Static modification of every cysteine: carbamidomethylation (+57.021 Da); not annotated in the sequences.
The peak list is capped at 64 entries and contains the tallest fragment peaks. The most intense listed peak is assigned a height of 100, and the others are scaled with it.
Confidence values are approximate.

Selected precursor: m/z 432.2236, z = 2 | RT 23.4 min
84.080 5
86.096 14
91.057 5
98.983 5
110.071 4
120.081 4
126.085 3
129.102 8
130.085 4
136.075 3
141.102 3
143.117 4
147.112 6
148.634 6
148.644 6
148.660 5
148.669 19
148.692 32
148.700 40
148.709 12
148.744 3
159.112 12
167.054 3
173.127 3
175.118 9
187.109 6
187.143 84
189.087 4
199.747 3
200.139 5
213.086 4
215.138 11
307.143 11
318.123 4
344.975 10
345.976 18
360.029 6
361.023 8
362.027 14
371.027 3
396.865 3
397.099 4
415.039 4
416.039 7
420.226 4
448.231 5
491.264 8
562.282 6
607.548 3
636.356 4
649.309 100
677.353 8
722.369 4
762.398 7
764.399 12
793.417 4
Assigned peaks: 86.096 (Imm-L/I), 175.118 (y(1)), 187.143 (a(2)), 215.138 (b(2)), 318.123 (y(2)-NH3), 448.231 (y(3)), 562.282 (y(4)), 649.309 (y(5)), 762.398 (y(6))
Peptide: TLSNLCR (0.95)
Mods: only the fixed ones
Formula: C34H62N12O12S
Theoretical neutral mass: 862.4331 Da
Precursor mass error: -0.5 ppm
Bond coverage: 5 of 6
Precursor neutral mass: 862.433 Da

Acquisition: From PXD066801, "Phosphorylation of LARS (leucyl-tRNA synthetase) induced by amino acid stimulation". Taxon: Homo sapiens. Experimental condition: strain: HEK293T; material: cells; genotype: overexpression of FLAG-tagged LARS; extract: anti-FLAG affinity purification, in-gel digest of LARS band. Protease for the digest: trypsin. Spectrometer: Orbitrap Eclipse.